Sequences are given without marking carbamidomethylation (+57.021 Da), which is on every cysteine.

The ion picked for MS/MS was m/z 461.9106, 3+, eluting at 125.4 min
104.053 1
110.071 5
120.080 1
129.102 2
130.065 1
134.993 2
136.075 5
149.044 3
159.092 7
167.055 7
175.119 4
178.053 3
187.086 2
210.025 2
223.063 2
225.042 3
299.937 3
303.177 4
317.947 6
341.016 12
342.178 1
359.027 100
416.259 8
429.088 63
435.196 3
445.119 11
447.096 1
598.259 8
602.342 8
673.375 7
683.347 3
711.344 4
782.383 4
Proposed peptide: YRDYIAWLQR
Match confidence: confident, 99%
Other possibilities: n/a
Modifications: none; Molecular formula: C65H94N18O16; Monoisotopic mass: 1382.7095 Da; Error: +0.3 ppm; Explained intensity: 22%; Cleavages seen: 7 of 9; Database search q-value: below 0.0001; Protein: PvdL (pvdL, Q9I157); Residues: 3421-3430; Species: Pseudomonas aeruginosa; Precursor neutral mass: 1382.710 Da; Stretches of unproven order: Y1-D3
Fragment assignments:
175.119 y(1)
303.177 y(2)
416.259 y(3)
602.342 y(4)
673.375 y(5)
435.196 b(3)
598.259 b(4)
711.344 b(5)
782.383 b(6)
683.347 a(5)
136.075 imm Y
159.092 imm W

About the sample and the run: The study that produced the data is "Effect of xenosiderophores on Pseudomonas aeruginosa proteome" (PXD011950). Sample: Pseudomonas aeruginosa PAO1. Proteins were digested with trypsin. Mass spectrometer used: Q Exactive.